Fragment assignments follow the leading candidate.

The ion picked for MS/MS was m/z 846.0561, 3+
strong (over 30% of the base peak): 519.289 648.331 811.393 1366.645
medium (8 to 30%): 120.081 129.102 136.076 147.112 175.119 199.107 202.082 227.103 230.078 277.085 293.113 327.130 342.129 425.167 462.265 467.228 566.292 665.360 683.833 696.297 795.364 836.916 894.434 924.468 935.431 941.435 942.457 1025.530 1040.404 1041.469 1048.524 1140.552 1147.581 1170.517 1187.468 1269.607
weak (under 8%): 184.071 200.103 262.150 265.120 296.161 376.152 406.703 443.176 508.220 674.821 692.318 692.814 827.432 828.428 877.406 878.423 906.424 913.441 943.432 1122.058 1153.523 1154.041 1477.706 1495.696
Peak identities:
175.119 → y1
262.150 → y2
462.265 → y4
519.289 → y5
648.331 → y6
811.393 → y7
924.468 → y8
1025.530 → y9
1140.552 → y10
1269.607 → y11
1366.645 → y12
683.833 → y12 2+
1495.696 → y13
1154.041 → y21 2+
230.078 → b2
327.130 → b3
696.297 → b7
795.364 → b8
894.434 → b9
1041.469 → b10
1170.517 → b11
674.821 → y12-H2O 2+
877.406 → b9-NH3
202.082 → a2
199.107 → internal PT
227.103 → internal EP
265.120 → internal YE-CO
277.085 → internal M[Oxidation]E
293.113 → internal YE
296.161 → internal PPT
342.129 → internal PED
376.152 → internal VM[Oxidation]E
443.176 → internal PEDT
467.228 → internal PPTGN
566.292 → internal PPTGNV
136.076 → imm. Y
Assignment: NDPPTGNVVM[Oxidation]EPEDTLYEGSISR
Confidence: 99%
Calculated mass: 2535.1435 Da | Error: +1.2 ppm | Bond coverage: 17 of 22 | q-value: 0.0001 | Protein's organism: Arabidopsis thaliana | Measured neutral mass: 2535.146 Da | Order not fixed by the main ion series: N1-D2, P4-N7, S20-I21

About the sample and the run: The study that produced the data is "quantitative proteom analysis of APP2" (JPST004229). Source species: Arabidopsis thaliana. Digestion: trypsin. Which instrument and fragmentation? Orbitrap Exploris 480 and HCD.